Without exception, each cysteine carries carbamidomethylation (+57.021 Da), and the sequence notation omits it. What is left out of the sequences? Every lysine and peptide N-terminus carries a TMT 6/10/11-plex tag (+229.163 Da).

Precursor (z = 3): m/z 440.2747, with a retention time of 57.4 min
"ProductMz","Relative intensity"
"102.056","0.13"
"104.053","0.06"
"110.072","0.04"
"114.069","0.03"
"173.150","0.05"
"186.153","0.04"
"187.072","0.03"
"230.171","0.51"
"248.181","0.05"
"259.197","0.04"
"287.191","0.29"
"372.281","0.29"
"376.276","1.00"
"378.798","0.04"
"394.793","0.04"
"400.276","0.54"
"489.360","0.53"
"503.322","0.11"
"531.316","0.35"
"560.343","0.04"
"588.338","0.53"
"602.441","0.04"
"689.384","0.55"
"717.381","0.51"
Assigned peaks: 102.06 (Imm-E) | 104.05 (Imm-M) | 187.07 (internal GE) | 230.17 (cleaved tag) | 259.20 (a1) | 287.19 (b1) | 372.28 (a2) | 376.28 (y1) | 400.28 (b2) | 489.36 (y2) | 503.32 (a3) | 531.32 (b3) | 560.34 (a4) | 588.34 (b4) | 602.44 (y3) | 689.38 (a5) | 717.38 (b5)
Proposed peptide: GLMGEIIK (very high, 99%)
PTMs: only the fixed ones; Bonds covered: 7 of 7; Measured neutral mass: 1317.802 Da; Residues the ladder does not order: none

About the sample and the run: The biological material was derived from Danio rerio. Conditions of this sample: material: testis; time: 21 days exposure. The protease here was trypsin. The mass spectrometer was Q Exactive.